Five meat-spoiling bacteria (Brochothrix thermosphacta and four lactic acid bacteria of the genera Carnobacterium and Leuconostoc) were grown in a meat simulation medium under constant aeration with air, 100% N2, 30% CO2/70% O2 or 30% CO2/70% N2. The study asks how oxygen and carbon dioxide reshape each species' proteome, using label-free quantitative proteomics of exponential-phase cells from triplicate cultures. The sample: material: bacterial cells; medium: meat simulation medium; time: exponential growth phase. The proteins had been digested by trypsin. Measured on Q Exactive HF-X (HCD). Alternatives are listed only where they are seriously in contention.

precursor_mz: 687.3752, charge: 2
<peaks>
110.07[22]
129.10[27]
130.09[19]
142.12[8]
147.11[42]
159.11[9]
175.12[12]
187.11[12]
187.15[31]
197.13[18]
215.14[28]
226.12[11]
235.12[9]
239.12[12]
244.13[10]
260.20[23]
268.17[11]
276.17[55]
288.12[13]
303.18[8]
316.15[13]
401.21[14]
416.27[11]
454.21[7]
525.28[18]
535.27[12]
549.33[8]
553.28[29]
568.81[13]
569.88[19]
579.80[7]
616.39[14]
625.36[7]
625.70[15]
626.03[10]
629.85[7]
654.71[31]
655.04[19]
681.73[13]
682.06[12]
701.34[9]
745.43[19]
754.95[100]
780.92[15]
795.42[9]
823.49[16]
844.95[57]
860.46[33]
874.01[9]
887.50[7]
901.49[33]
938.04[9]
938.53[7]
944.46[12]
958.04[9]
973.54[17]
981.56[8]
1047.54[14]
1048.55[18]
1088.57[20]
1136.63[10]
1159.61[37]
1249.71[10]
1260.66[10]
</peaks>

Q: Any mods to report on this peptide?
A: The answer is no.

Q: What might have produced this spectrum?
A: ITADLDETVIQR, 0.99

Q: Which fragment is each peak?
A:
175.12	y1 +R
303.18	y2 +Q
416.27	y3 +I
616.39	y5 +TV
745.43	y6 +E
860.46	y7 +D
973.54	y8 +L
1088.57	y9 +D
1159.61	y10 +A
1260.66	y11 +T
215.14	b2 +IT
401.21	b4 +AD
197.13	b2-H2O
268.17	b3-H2O
187.15	a2
288.12	internal TAD

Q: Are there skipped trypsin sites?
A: It has none.